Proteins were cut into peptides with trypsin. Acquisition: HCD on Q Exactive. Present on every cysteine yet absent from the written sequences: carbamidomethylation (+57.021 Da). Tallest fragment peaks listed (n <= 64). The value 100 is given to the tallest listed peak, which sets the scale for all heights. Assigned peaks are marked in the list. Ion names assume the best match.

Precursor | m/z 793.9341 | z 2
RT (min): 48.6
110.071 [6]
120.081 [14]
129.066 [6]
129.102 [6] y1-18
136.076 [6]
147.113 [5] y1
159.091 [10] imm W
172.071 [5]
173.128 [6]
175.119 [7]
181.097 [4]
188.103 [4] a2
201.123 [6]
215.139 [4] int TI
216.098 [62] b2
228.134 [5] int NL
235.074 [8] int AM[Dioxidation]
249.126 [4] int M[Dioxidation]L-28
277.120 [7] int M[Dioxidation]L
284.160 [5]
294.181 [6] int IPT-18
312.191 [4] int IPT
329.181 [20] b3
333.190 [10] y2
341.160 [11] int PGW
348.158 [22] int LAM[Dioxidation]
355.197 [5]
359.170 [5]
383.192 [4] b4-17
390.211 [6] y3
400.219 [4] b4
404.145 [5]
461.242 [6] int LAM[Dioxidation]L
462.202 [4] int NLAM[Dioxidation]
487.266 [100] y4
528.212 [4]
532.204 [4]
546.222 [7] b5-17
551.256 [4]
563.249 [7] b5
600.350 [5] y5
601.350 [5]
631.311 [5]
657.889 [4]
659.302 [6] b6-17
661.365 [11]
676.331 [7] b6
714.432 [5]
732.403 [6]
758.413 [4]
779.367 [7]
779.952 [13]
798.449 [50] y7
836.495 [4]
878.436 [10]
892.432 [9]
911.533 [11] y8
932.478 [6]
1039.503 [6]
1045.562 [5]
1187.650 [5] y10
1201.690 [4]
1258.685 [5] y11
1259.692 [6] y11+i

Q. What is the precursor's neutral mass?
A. Subtract 1.00728 from the m/z and multiply the result by 2: 1585.854 Da.

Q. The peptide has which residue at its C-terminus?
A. Lysine, i.e. K.

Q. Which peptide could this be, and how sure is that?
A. TNLAM[Dioxidation]LIPTIPGWK (probable, 90%)

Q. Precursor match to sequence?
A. Against the calculated m/z of 793.9342, the error is -0.1 ppm.

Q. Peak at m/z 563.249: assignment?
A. Peak m/z 563.249 -> b5: the first 5 residues (TNLAM), charge 1+.

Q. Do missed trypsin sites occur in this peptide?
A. None were missed.